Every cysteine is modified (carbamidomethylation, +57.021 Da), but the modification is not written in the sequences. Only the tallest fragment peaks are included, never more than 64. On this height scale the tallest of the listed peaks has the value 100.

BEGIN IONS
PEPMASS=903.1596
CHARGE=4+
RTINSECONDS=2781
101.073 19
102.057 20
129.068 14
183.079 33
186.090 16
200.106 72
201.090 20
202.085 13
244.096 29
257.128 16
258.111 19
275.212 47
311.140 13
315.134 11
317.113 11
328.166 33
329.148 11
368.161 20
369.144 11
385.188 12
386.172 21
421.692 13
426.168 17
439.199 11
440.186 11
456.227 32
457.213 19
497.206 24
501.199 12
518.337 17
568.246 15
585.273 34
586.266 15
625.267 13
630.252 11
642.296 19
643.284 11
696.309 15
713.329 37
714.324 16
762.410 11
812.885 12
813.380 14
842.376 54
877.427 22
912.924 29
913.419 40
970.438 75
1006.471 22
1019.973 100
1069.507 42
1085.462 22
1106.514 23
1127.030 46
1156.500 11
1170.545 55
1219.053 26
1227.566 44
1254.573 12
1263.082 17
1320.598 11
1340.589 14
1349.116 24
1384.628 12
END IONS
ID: AQQGAEGAEAGDANSDVVDAEFEEINDDEDKDKK, probability 0.99
Theoretical neutral mass: 3608.5510 Da; Intensity explained: 87%; Cleavages seen: 22 of 33; Protein match: Chaperone protein DnaK (dnaK, A0A1D2KP24); Order taken from the database: A1-Q2, V18-D19, A20-E21, F22-I25, N26-D28, E29-D30, K31-D32
Annotated peaks: y2+ +KK at 275.21 | y4+ +KD at 518.34 | y6+ +ED at 762.41 | y9+ +NDD at 1106.51 | y13++ at 812.89 | y15++ +AE at 912.92 | y17++ +VD at 1019.97 | y18++ +V at 1069.51 | y19++ +D at 1127.03 | y20++ +S at 1170.55 | y21++ +N at 1227.57 | y22++ +A at 1263.08 | y23++ +D at 1320.60 | y24++ +G at 1349.12 | y25++ +A at 1384.63 | b2+ +AQ at 200.11 | b3+ +Q at 328.17 | b4+ +G at 385.19 | b5+ +A at 456.23 | b6+ +E at 585.27 | b7+ +G at 642.30 | b8+ +A at 713.33 | b9+ +E at 842.38 | b10+ +A at 913.42 | b11+ +G at 970.44 | b12+ +D at 1085.46 | b13+ +A at 1156.50 | y21-NH3++ at 1219.05 | y22-NH3++ at 1254.57 | y24-NH3++ at 1340.59 | b2-NH3+ at 183.08 | b3-NH3+ at 311.14 | b4-NH3+ at 368.16 | b5-NH3+ at 439.20 | b6-NH3+ at 568.25 | b7-NH3+ at 625.27 | b8-NH3+ at 696.31 | int. GA at 129.07 | int. QG at 186.09 | int. AE at 201.09 | int. NS at 202.09 | int. AGD at 244.10 | int. QQ at 257.13 | int. GAE at 258.11 | int. GAEG at 315.13 | int. NSD at 317.11 | int. AEGA at 329.15 | int. QGAE at 386.17 | immonium Q at 101.07 | immonium E at 102.06 | y13++ isotope at 813.38

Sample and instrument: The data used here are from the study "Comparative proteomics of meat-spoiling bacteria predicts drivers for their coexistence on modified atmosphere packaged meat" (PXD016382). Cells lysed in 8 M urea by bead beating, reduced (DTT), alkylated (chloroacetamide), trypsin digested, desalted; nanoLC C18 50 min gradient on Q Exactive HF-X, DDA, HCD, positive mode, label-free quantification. Experimental condition: material: bacterial cells; medium: meat simulation medium; time: exponential growth phase. Enzymatic digestion was performed using trypsin. Acquisition details: instrument Q Exactive HF-X, fragmentation HCD.